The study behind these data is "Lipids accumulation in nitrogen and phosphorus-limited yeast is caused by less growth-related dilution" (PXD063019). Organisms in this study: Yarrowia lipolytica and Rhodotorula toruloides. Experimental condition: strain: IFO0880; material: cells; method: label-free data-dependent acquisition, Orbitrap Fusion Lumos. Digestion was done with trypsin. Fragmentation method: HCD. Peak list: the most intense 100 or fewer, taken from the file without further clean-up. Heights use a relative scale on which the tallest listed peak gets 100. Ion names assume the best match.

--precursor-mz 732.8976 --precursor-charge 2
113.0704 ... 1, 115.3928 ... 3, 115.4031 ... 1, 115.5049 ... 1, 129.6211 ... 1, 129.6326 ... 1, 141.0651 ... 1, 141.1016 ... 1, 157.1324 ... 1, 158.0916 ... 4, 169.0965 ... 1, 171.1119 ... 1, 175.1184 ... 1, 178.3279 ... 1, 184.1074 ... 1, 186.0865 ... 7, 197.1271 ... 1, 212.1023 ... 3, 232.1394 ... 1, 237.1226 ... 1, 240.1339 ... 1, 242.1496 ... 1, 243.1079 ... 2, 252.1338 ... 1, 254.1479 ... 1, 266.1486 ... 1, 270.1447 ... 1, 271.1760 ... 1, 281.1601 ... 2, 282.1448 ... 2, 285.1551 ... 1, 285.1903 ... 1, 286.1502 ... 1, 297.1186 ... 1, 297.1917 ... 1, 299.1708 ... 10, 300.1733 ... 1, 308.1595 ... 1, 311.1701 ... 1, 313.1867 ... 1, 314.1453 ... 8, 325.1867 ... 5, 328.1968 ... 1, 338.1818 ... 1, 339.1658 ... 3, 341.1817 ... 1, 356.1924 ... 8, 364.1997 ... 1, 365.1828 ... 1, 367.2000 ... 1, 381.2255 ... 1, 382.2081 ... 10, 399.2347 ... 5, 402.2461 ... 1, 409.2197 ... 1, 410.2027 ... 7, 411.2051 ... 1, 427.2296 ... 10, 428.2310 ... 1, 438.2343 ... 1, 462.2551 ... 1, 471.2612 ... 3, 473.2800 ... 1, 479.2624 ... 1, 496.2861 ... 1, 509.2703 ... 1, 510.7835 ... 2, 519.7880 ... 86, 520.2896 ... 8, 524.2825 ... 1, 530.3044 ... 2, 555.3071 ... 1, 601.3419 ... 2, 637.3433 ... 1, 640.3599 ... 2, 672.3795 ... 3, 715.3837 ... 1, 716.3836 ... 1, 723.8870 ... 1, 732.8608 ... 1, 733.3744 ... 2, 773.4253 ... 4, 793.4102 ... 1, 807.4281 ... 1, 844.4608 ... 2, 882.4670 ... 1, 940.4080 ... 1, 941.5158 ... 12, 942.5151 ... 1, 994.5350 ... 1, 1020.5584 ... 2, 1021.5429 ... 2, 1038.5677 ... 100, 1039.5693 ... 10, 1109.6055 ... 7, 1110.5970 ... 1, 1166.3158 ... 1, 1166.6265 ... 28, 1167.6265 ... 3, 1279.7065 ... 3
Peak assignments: 175.1184 [y1]; 232.1394 [y2]; 402.2461 [y4]; 473.2800 [y5]; 530.3044 [y6]; 601.3419 [y7]; 672.3795 [y8]; 773.4253 [y9]; 844.4608 [y10]; 941.5158 [y11]; 471.2612 [y11++]; 1038.5677 [y12]; 519.7880 [y12++]; 1109.6055 [y13]; 555.3071 [y13++]; 1166.6265 [y14]; 1279.7065 [y15]; 640.3599 [y15++]; 186.0865 [b2]; 299.1708 [b3]; 356.1924 [b4]; 427.2296 [b5]; 524.2825 [b6]; 328.1968 [y3-NH3]; 462.2551 [y11-H2O++]; 1020.5584 [y12-H2O]; 1021.5429 [y12-NH3]; 510.7835 [y12-H2O++]; 281.1601 [b3-H2O]; 282.1448 [b3-NH3]; 338.1818 [b4-H2O]; 339.1658 [b4-NH3]; 409.2197 [b5-H2O]; 410.2027 [b5-NH3]; 158.0916 [a2]; 271.1760 [a3]; 399.2347 [a5]; 496.2861 [a6]; 723.8870 [precursor-H2O++]; 141.1016 [internal AP-CO]; 169.0965 [internal AP]; 171.1119 [internal LG]; 242.1496 [internal ALG]; 252.1338 [internal PAT-H2O]; 266.1486 [internal APP]; 270.1447 [internal PAT]; 313.1867 [internal ALGA]; 341.1817 [internal PATA]; 367.2000 [internal PPAT]; 438.2343 [internal PPATA]; 509.2703 [internal PPATAA]; 300.1733 [b3 13C]; 411.2051 [b5-NH3 13C]; 428.2310 [b5 13C]; 520.2896 [y12++ 13C]; 942.5151 [y11 13C]; 1039.5693 [y12 13C]; 1167.6265 [y14 13C]
Interpretation: NALGAPPATAAGAGLGR - 99%
PTMs: none
Calculated monoisotopic mass: 1463.7845 Da
Precursor mass error: -2.6 ppm
Intensity explained: 87%
Bond coverage: 14 of 16
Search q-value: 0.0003
Neutral mass: 1463.781 Da